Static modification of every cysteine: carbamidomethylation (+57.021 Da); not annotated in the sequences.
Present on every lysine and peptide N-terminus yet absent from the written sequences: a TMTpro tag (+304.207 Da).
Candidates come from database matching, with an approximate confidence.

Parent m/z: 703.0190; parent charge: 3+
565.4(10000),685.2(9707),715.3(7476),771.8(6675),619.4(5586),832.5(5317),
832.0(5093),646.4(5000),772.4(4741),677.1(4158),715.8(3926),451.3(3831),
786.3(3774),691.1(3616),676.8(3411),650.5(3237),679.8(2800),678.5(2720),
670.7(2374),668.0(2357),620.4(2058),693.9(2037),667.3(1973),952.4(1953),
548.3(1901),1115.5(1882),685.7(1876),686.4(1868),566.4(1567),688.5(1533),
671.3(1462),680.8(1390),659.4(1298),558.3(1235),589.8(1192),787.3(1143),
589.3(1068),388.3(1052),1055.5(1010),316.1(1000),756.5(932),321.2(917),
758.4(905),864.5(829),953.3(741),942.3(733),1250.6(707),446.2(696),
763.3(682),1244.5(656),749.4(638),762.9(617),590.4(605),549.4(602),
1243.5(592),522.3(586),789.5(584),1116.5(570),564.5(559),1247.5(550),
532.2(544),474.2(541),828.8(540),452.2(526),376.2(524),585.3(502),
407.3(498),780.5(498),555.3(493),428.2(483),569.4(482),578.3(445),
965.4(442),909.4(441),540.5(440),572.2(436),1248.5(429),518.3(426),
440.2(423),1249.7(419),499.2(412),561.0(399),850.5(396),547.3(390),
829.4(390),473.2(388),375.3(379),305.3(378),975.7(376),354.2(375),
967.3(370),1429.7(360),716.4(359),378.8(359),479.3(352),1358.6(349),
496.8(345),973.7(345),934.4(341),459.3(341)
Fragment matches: b1 376.2; y1 451.3; y1 iso1 452.2; y2-NH3 548.3; b8++ 558.3; y2 565.4; y2 iso1 566.4; y3 678.5; b10++ 679.8; b11++ 715.3; y4 749.4; y11-H2O++ 756.5; b12++ 771.8; b5 780.5; b13++ 828.8; y5 864.5; b7 952.4; b7 iso1 953.3; b8 1115.5; b8 iso1 1116.5; b9 1243.5; b10 1358.6; b11 1429.7
Match: ASDDSGDYQDALNK
Certainty: high
Calculated mass: 2106.0362 Da | Precursor mass error: -0.5 ppm | Bond coverage: 9 of 13 | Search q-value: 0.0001 | From protein: Putative secreted protein (KY5_2805, A0A291Q8M6) | Protein's organism: Streptomyces formicae | Order not shown by the fragments: S2-S5, G6-D7

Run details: The sample derives from Streptomyces formicae. Proteins were cut into peptides with trypsin. Acquired on Orbitrap Eclipse with CID. Low-resolution MS/MS; allow 0.5 m/z on fragment masses.